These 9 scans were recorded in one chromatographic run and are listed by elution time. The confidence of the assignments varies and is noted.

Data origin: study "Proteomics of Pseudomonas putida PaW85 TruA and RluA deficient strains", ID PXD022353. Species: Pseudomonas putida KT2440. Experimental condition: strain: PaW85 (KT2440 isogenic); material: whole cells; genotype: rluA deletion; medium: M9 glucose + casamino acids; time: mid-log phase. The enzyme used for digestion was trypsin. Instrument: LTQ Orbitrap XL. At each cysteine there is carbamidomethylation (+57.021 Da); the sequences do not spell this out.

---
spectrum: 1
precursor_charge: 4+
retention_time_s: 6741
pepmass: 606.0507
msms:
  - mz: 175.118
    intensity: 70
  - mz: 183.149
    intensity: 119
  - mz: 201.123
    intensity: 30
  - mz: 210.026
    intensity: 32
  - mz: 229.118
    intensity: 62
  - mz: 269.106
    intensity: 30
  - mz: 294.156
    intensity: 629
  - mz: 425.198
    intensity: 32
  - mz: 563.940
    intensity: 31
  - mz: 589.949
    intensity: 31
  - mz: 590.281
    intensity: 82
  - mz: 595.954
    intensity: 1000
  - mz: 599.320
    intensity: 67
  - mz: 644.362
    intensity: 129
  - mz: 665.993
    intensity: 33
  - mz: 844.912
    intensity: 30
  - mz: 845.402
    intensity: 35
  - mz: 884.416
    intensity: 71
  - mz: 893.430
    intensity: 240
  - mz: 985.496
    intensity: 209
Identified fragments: y1 +R = 175.118 | y14^2 = 844.912 | y15^2 +P = 893.430 | y15^3 = 595.954 | y17^3 +PL = 665.993 | b3 +VGH = 294.156 | b4 +M = 425.198 | y15-H2O^2 = 884.416 | int ID-CO = 201.123 | int ID = 229.118 | int HM = 269.106
Best hit: VGHMPLPPYIDRPDEGADRER selected as M+1
How sure: good
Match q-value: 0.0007; Protein: S-adenosylmethionine:tRNA ribosyltransferase-isomerase (queA, Q88PL8)

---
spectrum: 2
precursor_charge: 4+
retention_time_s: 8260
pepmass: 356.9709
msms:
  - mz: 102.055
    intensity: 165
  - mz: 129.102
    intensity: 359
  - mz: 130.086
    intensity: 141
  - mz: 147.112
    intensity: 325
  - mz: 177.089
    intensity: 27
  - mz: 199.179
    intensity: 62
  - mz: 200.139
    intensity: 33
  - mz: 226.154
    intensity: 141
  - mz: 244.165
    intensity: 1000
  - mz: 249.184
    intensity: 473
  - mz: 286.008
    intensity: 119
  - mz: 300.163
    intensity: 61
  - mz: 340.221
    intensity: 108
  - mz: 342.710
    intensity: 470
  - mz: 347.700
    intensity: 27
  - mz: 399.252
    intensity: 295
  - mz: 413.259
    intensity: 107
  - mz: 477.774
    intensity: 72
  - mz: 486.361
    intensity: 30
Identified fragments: y1 +K = 147.112 | y2 +P = 244.165 | b4 = 413.259 | b6^2 +GE = 300.163 | b9^2 +LLE = 477.774 | y1-H2O = 129.102 | y1-NH3 = 130.086 | y2-H2O = 226.154 | y3-NH3 = 340.221 | b7-H2O^2 = 347.700 | int AK = 200.139 | Imm-E = 102.055
Best hit: RGAKGELLELLPK selected as M+1
How sure: tentative
Competing matches: RGAKGELLEILPK selected as M+1 [tentative]
Leucine and isoleucine cannot be told apart here.

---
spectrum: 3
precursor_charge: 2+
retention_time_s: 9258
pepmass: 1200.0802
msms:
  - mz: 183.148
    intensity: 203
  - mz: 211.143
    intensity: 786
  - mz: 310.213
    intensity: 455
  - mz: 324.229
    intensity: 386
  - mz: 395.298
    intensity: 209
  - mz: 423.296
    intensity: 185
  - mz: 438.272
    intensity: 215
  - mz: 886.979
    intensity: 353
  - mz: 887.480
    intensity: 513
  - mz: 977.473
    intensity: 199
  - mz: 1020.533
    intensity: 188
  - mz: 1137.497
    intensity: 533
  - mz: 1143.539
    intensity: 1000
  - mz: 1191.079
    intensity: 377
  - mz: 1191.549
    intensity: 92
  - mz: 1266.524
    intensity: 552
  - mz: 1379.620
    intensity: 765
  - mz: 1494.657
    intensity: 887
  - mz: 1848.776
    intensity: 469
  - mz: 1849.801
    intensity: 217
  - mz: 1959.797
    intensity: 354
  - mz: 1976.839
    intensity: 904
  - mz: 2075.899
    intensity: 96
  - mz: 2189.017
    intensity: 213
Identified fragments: y9 = 977.473 | y10 +C = 1137.497 | y11 +E = 1266.524 | y12 +L = 1379.620 | y13 +D = 1494.657 | y17 = 1848.776 | y18 +Q = 1976.839 | y19 +V = 2075.899 | y20 +L = 2189.017 | y21^2 +P = 1143.539 | b2 +IP = 211.143 | b3 +L = 324.229 | b4 +V = 423.296 | b10 = 1020.533 | y18-NH3 = 1959.797 | a2 = 183.148 | a4 = 395.298 | p-H2O^2 = 1191.079 | p-NH3^2 = 1191.549 | int PLV = 310.213 | int PLVQ = 438.272
Best hit: IPLVQN(-17.03)GTVDLECGSTTNNVER
How sure: speculative

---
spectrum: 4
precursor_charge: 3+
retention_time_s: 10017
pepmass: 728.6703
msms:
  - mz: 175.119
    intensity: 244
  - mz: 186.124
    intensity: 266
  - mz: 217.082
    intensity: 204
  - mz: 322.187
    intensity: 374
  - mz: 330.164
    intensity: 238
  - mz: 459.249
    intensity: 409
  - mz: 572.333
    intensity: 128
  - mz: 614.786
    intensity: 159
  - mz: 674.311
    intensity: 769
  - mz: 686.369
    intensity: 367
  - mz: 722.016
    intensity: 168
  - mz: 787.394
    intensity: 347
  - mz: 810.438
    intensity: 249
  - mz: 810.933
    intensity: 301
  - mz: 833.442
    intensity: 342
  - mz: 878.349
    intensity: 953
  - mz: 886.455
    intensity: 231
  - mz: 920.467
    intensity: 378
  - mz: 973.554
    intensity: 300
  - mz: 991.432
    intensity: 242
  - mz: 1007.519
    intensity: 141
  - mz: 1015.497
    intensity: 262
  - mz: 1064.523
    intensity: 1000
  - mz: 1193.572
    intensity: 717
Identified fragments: y1 +R = 175.119 | y2 +F = 322.187 | y3 +H = 459.249 | y4 +L = 572.333 | y5 +N = 686.369 | y6 +F = 833.442 | y7 +S = 920.467 | y8 +S = 1007.519 | y9 +G = 1064.523 | y10 +E = 1193.572 | b8 = 878.349 | b9 +I = 991.432 | a2 = 217.082
Best hit: DEDKADGFIEGSSFNLHFR
How sure: firm
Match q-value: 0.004; Protein: Histidine-specific outer membrane porin D (opdC, Q88PP9)

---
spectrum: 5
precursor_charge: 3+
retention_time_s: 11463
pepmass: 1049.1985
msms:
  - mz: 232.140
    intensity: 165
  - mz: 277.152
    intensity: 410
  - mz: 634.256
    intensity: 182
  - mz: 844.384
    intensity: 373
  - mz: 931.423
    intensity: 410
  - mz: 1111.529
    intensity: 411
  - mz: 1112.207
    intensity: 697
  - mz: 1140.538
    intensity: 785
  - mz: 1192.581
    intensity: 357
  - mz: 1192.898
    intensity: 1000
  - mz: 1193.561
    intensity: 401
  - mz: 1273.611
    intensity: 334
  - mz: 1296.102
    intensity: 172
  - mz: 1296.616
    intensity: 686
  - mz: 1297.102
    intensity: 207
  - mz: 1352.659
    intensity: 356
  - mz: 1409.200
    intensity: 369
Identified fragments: y2 +GR = 232.140 | y22^2 = 1296.102 | y23^2 +I = 1352.659 | y24^2 +L = 1409.200
Best hit: GIGVLITDHNVRETLDICETAYIVNDGR selected as M+2
How sure: tentative

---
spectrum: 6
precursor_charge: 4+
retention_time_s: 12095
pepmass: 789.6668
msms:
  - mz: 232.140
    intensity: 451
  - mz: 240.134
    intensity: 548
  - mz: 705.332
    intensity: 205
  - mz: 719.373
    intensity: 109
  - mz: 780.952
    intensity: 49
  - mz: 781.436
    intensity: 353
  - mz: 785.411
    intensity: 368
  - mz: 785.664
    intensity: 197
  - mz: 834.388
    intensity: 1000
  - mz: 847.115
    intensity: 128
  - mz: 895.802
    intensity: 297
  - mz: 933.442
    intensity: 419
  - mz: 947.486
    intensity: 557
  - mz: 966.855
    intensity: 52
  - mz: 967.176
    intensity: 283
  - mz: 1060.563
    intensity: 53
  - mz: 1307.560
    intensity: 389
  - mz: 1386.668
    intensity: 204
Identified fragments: y2 +GR = 232.140 | y6 = 705.332 | y8 +VE = 933.442 | y12 = 1386.668 | y24^3 = 895.802 | b2-H2O = 240.134 | p-NH3^4 = 785.411 | p-NH3^4 13C = 785.664
Best hit: EKNVFLQLNADKIAGKPENIVENMIN(+0.98)GR
How sure: good
Protein: Elongation factor Ts (tsf, Q88MH9)

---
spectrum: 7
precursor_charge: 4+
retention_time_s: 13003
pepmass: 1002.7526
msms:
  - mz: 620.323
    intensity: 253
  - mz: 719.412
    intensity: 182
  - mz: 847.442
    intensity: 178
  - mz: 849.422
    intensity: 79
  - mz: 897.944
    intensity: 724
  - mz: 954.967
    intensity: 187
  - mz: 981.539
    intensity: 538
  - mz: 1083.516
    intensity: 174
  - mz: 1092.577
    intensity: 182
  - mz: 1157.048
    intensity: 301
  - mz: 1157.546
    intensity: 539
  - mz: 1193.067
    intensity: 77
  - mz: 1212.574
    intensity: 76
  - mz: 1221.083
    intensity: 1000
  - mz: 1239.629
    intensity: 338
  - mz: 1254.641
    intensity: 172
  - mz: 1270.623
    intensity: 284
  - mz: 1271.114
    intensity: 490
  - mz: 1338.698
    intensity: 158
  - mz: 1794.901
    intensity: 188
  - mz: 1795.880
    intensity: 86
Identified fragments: y10 = 981.539 | y13 +TGN(+0.98) = 1254.641 | y17^2 = 849.422 | y18 +P = 1794.901 | y18^2 = 897.944 | y19^2 +N = 954.967 | y21^2 +EQ = 1083.516 | y22^2 +F = 1157.048 | y24^2 +GA = 1221.083 | y25^2 +V = 1270.623 | b6 = 719.412 | b9 +PEF = 1092.577 | b10 +F = 1239.629 | b10^2 = 620.323 | b11 +V = 1338.698 | b15^2 = 847.442 | y24-NH3^2 = 1212.574 | y22^2 13C = 1157.546 | y25^2 13C = 1271.114
Best hit: VKYNITPEFFVQVGAFEQNPSNLETGN(+0.98)GFKLSGSGTK selected as M+2
How sure: good
Protein: Carbohydrate-selective porin (oprB-I, Q88P34)

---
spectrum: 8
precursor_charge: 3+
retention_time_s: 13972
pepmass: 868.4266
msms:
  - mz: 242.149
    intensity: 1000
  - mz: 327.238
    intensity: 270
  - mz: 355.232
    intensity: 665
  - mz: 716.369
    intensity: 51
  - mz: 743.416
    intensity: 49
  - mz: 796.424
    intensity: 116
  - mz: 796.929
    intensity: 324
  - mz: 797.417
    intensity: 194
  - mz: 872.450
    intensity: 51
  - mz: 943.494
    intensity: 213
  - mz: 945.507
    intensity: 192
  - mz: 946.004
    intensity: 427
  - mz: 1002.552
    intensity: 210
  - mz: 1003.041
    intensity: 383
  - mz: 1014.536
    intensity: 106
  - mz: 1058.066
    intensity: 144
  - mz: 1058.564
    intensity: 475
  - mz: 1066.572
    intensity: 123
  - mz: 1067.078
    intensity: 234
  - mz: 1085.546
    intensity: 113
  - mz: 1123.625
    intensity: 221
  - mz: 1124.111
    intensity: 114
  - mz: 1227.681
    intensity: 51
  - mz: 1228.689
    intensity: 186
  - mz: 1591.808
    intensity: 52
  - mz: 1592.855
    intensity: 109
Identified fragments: y6 = 743.416 | y7 +E = 872.450 | y8 +A = 943.494 | y9 +A = 1014.536
Best hit: GSVDAWVIWDPYQAAAEQQLQAR selected as M+1
How sure: tentative

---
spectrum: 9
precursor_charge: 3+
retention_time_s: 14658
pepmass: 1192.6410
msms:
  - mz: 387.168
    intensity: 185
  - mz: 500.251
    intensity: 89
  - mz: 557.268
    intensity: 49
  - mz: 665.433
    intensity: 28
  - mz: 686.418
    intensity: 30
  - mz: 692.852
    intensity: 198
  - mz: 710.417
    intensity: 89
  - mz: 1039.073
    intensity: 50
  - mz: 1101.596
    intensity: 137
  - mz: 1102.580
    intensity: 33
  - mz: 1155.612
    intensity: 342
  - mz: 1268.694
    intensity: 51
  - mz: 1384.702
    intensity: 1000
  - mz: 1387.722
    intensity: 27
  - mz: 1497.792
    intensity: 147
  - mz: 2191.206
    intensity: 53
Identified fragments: y6 = 686.418 | y10 = 1101.596 | y13 +PAD = 1384.702 | y13^2 = 692.852 | y14 +L = 1497.792 | b7 = 665.433 | b21^2 = 1039.073
Best hit: IKAGVPVPLVEAAIVDGEGNFLPADGETQGELVLR selected as M+2
How sure: speculative
Competing matches: IKAGVPVPLVEAAIIDGDGNFLPADGETQGELVLR selected as M+2 [speculative]; IKAGVPVPLVEAAIVDGEGN(+0.98)FLPADGETQGELVLR selected as M+1 [speculative]